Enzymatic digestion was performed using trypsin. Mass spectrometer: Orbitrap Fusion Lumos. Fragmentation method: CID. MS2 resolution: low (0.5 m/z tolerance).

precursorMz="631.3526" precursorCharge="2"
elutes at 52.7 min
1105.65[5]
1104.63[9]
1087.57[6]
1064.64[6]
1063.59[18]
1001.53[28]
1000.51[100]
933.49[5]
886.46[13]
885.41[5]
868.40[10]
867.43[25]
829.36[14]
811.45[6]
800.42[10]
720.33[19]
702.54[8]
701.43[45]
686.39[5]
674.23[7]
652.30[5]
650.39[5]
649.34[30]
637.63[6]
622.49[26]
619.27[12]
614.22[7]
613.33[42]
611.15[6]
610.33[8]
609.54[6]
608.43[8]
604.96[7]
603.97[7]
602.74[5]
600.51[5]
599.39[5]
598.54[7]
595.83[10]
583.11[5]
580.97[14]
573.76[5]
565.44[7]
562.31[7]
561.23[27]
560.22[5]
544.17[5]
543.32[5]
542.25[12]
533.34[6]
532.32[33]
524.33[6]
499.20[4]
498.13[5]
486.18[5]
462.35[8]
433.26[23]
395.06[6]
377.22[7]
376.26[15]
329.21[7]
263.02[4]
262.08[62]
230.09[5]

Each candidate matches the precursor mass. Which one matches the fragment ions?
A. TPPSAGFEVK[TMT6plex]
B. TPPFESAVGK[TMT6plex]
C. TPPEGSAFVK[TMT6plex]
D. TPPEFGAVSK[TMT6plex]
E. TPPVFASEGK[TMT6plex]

E

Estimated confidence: 0.99
Ions assigned:
  376.26 y1
  395.06 b4
  433.26 y2
  524.33 b5-H2O
  532.32 y8++
  542.25 b5
  543.32 b5 isotope
  562.31 y3
  580.97 y9++
  613.33 b6
  614.22 b6 isotope
  622.49 parent-H2O++
  649.34 y4
  650.39 y4 isotope
  720.33 y5
  811.45 b8-H2O
  829.36 b8
  867.43 y6
  886.46 b9
  1063.59 y8
  1064.64 y8 isotope